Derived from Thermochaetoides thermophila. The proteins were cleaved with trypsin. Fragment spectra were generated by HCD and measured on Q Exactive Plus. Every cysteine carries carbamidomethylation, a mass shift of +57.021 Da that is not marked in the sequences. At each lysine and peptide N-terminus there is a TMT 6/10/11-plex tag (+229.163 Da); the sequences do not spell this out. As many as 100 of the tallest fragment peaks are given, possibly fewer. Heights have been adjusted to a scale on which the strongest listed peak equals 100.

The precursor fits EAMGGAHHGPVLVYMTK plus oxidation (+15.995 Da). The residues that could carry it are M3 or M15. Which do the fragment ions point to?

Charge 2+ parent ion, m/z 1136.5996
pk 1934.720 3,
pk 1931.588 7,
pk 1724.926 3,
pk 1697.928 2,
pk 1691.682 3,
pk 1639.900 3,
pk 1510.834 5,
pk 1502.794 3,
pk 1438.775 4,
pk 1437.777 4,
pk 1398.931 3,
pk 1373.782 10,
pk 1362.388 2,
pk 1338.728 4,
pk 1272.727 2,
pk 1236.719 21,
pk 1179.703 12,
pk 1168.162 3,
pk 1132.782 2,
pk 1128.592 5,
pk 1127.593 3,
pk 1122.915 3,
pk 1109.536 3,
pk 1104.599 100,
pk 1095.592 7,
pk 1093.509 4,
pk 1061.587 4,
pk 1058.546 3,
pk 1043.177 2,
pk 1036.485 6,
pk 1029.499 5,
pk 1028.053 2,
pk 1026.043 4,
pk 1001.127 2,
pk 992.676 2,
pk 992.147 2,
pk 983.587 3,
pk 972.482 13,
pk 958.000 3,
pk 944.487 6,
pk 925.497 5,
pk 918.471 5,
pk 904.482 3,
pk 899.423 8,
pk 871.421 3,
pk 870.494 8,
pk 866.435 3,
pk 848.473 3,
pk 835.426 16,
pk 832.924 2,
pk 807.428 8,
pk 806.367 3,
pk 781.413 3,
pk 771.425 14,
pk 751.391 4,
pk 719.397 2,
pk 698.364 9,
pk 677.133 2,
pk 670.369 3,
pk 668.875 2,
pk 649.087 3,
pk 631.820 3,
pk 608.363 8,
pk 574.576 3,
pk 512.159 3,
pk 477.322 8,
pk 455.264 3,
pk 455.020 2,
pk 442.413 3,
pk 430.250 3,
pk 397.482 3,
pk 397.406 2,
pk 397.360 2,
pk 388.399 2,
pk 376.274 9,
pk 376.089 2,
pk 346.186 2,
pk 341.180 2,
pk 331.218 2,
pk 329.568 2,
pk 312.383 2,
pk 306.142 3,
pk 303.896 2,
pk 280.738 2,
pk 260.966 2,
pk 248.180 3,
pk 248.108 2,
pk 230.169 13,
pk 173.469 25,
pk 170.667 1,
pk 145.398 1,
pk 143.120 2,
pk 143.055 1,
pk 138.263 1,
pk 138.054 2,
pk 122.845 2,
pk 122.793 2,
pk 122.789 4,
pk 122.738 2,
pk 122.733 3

The observation of y4 at 771.425, y8 at 1179.703 and y9 at 1236.719 is consistent with M3 and inconsistent with M15. The modified residue is M3: EAM[+15.9949]GGAHHGPVLVYMTK.

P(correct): 0.99
Assignments: {"230.17": "cleaved tag", "331.22": "a1", "376.27": "y1", "430.25": "b2", "477.32": "y2", "608.36": "y3", "698.36": "b6-CH4SO", "751.39": "b13++", "771.43": "y4", "832.92": "b14++", "835.43": "b7-CH4SO", "848.47": "y14++", "870.49": "y5", "899.42": "b7", "972.48": "b8-CH4SO", "983.59": "y6", "1029.50": "b9-CH4SO", "1036.49": "b8", "1093.51": "b9", "1104.60": "p-CH4SO++", "1127.59": "p-H2O++", "1179.70": "y8", "1236.72": "y9", "1373.78": "y10", "1437.78": "b13-CH4SO", "1438.78": "b13-CH4SO 13C", "1510.83": "y11"}